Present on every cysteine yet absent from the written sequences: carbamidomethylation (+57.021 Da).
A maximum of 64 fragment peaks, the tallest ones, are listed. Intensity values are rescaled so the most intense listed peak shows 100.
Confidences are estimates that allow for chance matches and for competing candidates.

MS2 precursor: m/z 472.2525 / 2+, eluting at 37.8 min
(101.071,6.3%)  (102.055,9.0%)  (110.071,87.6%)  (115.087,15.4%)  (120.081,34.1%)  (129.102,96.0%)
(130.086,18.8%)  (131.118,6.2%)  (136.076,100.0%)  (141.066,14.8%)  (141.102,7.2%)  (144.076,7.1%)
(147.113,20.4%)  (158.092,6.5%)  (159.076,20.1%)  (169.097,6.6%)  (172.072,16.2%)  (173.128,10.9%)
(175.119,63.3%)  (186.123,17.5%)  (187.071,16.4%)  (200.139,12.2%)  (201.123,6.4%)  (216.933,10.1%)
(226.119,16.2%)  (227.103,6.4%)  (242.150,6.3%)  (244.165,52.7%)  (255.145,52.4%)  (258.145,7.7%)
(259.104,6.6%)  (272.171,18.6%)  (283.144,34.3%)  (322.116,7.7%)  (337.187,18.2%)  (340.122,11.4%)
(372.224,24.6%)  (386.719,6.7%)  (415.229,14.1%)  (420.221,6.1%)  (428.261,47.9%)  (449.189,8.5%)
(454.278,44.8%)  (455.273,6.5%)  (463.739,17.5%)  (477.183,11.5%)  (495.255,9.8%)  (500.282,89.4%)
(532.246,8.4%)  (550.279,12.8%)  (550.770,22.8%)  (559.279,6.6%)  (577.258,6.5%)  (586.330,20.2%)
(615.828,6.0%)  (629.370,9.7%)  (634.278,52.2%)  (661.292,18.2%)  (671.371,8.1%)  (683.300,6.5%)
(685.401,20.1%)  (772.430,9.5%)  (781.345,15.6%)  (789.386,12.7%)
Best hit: NGSGKPIDR [0.99]
Molecular formula: C38H66N14O14
Calculated mass: 942.4883 Da
Mass error: +2.3 ppm
Cleavages seen: 5 of 8
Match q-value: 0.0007
Protein match: V-type proton ATPase subunit B, brain isoform (ATP6V1B2, P21281)
Location: 133-141
Neutral mass: 942.490 Da
Residues whose order the peaks leave open: G4-K5, P6-D8
Assigned peaks: 144.076 a2 | 158.092 y1-NH3 | 172.072 b2 | 175.119 y1 | 259.104 b3 | 386.719 y7²⁺ | 415.229 y8²⁺ | 463.739 parent-NH3²⁺ | 500.282 y4 | 685.401 y6 | 772.430 y7

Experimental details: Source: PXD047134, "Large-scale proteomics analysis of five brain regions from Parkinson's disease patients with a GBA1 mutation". In terms of species, the sample is from Homo sapiens. Sample conditions: material: brain tissue; clinical group: control. Peptides were generated by digestion with trypsin. The fragmentation method was HCD, and the measurements were made on Q Exactive HF.